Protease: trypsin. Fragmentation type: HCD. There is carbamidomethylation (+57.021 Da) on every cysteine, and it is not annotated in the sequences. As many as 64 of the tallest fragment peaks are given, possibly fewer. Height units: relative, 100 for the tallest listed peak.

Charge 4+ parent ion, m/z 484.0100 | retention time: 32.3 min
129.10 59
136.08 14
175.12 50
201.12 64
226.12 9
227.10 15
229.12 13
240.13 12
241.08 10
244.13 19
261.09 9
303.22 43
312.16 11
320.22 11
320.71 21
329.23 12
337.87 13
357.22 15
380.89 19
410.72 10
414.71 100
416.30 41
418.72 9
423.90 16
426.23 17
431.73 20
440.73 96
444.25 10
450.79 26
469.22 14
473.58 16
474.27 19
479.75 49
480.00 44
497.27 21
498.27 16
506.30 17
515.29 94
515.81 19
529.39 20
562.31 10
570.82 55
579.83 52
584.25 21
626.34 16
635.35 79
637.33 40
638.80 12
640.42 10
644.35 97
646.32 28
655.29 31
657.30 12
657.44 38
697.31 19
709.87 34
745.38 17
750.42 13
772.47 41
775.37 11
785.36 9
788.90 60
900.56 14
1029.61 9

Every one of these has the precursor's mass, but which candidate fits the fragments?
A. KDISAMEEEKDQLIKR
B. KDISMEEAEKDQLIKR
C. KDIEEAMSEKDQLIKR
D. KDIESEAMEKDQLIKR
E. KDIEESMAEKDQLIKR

KDISAMEEEKDQLIKR (A).

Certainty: firm, 99%
Interpreted peaks: 644.35: y10++, 515.29: b5, 635.35: y10-H2O++, 201.12: internal IS, 788.90: y13++, 570.82: y9-H2O++, 579.83: y9++, 175.12: y1, 479.75: parent-NH3++++, 480.00: parent-NH3++++ M+1, 303.22: y2, 416.30: y3, 772.47: y6, 657.44: y5, 709.87: y11++, 646.32: b6, 450.79: y7++, 320.71: y5-NH3++, 497.27: b5-H2O, 529.39: y4, 244.13: b2, 426.23: b4-H2O, 506.30: y8-H2O++, 745.38: y12++, 473.58: y11+++, 227.10: b2-NH3, 357.22: b3, 900.56: y7, 229.12: internal DI, 638.80: b11++, 329.23: y5++, 775.37: b7, 444.25: b4, 640.42: y5-NH3, 1029.61: y8, 226.12: b2-H2O, 261.09: internal ME